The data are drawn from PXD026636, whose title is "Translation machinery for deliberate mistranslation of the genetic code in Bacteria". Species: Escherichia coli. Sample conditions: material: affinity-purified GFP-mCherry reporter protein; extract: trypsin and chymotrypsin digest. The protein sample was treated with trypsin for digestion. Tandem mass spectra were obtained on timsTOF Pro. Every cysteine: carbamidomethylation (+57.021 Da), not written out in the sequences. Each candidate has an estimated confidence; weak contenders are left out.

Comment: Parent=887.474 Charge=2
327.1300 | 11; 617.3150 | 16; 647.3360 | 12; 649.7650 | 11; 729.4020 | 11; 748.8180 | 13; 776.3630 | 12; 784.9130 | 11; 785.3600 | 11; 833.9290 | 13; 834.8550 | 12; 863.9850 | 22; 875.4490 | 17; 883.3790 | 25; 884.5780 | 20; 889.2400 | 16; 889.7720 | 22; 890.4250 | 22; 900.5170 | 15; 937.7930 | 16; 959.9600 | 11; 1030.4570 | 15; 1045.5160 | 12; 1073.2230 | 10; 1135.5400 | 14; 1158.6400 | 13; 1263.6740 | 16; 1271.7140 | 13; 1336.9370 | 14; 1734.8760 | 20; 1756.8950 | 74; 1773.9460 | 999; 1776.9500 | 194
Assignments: y6 at 647.34 | y7 +E at 776.36 | y8 +V at 875.45 | y11 +LAV at 1158.64 | y12 +I at 1271.71 | b6 at 729.40 | parent at 1773.95
Shortlist:
1) MNKEILAVVEAVSNEK: 90%
Matched intensity: 63%
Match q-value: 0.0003
From protein: Transcription termination/antitermination protein NusA (nusA, P0AFF8)
Protein's organism: Escherichia coli
Residues whose order the peaks leave open: M1-E4, A7-V8, A11-K16